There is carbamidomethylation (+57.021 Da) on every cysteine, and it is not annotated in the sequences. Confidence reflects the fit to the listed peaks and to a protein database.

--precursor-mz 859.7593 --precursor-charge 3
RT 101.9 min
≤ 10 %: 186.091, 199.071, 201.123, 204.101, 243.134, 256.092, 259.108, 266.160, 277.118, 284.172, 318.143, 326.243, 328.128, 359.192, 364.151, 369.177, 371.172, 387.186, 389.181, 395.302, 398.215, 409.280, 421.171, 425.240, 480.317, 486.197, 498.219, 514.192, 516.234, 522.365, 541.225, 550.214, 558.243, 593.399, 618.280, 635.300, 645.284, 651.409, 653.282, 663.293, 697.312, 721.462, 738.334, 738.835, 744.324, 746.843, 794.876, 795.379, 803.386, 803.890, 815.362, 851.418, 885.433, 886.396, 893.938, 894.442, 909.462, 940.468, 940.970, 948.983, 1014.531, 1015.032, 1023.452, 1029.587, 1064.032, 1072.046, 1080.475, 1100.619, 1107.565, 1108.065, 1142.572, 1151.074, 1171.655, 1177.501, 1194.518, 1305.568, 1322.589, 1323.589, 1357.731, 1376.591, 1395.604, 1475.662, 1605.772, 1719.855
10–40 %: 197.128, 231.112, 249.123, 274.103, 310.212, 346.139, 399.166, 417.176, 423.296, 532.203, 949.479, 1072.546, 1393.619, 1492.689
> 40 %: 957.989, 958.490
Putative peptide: EFSADIPVLIVAQNGHAAWCNHK (99%)
Modified residues: only the fixed ones; Mass error: -1.3 ppm; Share of listed intensity explained: 83%; Cleavages seen: 19 of 22; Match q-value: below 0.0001; Measured neutral mass: 2576.256 Da; Order not fixed by the main ion series: E1-F2, V8-L9, H22-K23
Annotated peaks: 958.490 is y17++ M+1, 957.989 is y17++, 532.203 is b5-H2O+, 249.123 is a2+, 274.103 is int. SAD, 310.212 is int. IPV, 949.479 is y17-NH3++, 346.139 is b3-H2O+, 1393.619 is y12+, 423.296 is int. IPVL, 197.128 is int. PV, 1492.689 is y13+, 417.176 is b4-H2O+, 1072.546 is y19++ M+1, 259.108 is b2-H2O+, 277.118 is b2+, 1015.032 is y18++ M+1, 1151.074 is y21++, 550.214 is b5+, 803.890 is y14++ M+1, 746.843 is y13++, 1194.518 is y10+, 803.386 is y14++, 522.365 is int. PVLIV, 886.396 is y7+, 815.362 is y6+, 744.324 is y5+, 1108.065 is y20++ M+1, 558.243 is y4+, 1080.475 is y9+, 1072.046 is y19++, 1014.531 is y18++, 645.284 is b6-H2O+, 1305.568 is y11-NH3+, 663.293 is b6+, 697.312 is y12++, 1376.591 is y12-NH3+, 1323.589 is y11+ M+1, 1322.589 is y11+, 1605.772 is y14+, 421.171 is int. FSAD, 593.399 is int. PVLIVA, 1107.565 is y20++, 364.151 is b3+, 909.462 is y16++, 1023.452 is y8+, 284.172 is y2+, 387.186 is int. SADI, 851.418 is y15-NH3++, 738.835 is y13-NH3++ M+1, 653.282 is y11-NH3++, 795.379 is y14-NH3++ M+1, 1475.662 is y13-NH3+, 398.215 is y3+, 794.876 is y14-NH3++, 1142.572 is y21-NH3++, 635.300 is a6+, 266.160 is y2-H2O+, 256.092 is int. SAD-H2O, 541.225 is y4-NH3+, 425.240 is int. DIPV, 1177.501 is y10-NH3+, 326.243 is int. VLI, 738.334 is y13-NH3++

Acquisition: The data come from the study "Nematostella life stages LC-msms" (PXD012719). The specimen is from Nematostella vectensis. Proteolysis: trypsin. Instrument: Q Exactive; fragmentation: HCD.